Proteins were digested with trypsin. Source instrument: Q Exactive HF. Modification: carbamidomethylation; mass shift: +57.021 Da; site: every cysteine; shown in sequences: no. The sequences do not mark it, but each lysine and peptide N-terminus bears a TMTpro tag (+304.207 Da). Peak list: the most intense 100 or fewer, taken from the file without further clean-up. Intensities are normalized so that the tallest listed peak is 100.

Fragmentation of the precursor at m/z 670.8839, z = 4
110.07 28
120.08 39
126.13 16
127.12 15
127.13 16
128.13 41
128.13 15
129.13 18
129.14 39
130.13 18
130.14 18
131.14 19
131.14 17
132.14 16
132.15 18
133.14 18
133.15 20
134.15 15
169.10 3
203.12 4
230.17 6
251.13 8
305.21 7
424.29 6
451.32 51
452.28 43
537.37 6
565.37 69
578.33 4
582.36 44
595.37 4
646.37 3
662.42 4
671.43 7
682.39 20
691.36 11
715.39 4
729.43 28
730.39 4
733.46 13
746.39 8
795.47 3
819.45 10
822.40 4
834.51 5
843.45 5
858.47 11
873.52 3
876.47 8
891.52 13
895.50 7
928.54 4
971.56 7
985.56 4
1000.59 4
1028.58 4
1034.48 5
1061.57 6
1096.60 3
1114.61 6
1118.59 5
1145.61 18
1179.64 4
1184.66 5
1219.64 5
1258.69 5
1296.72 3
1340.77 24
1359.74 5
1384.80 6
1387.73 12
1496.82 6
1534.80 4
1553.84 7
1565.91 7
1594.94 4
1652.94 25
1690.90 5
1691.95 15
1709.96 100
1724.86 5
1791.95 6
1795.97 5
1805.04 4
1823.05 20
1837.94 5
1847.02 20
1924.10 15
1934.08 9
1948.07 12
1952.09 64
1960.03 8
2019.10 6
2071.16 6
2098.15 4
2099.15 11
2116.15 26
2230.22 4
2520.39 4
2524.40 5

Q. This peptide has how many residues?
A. Number of residues: 18.

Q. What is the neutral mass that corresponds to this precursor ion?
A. First m/z − 1.00728, then × 4: 2679.506 Da.

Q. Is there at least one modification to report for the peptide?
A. No, nothing to report.

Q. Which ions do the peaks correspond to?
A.
110.07  immonium H
120.08  immonium F
126.13  tag reporter
127.12  tag reporter
127.13  tag reporter
128.13  tag reporter
128.13  tag reporter
129.13  tag reporter
129.14  tag reporter
130.13  tag reporter
130.14  tag reporter
131.14  tag reporter
131.14  tag reporter
132.14  tag reporter
132.15  tag reporter
133.14  tag reporter
133.15  tag reporter
134.15  tag reporter
169.10  int. PA
305.21  intact tag
424.29  a1
451.32  y1
452.28  b1
537.37  a2
565.37  b2
582.36  y2
662.42  b3
729.43  y3
733.46  b4
834.51  b5
858.47  y4
873.52  b6-H2O
891.52  b6
895.50  y12(2+)
971.56  y5
1000.59  a7
1028.58  b7
1296.72  y8
1384.80  b10
1565.91  y10
1594.94  b12
1652.94  y11
1691.95  b13-H2O
1709.96  b13
1805.04  b14-H2O
1823.05  b14
1847.02  y13
1924.10  a15
1934.08  b15-H2O
1948.07  y14
1952.09  b15
2019.10  y15
2071.16  a16
2098.15  y16-H2O
2099.15  b16
2116.15  y16
2230.22  b17

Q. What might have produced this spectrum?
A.
- FIPATGHSLRPLDIEFMK, probability 99%

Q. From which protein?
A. Septin-9 (Septin9, Q9QZR6), residues 394 to 411; it is shared, with other genes numbering 1.

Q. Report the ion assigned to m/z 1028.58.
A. The signal at m/z 1028.58 is annotated b7: the first 7 residues (FIPATGH), charge 1+.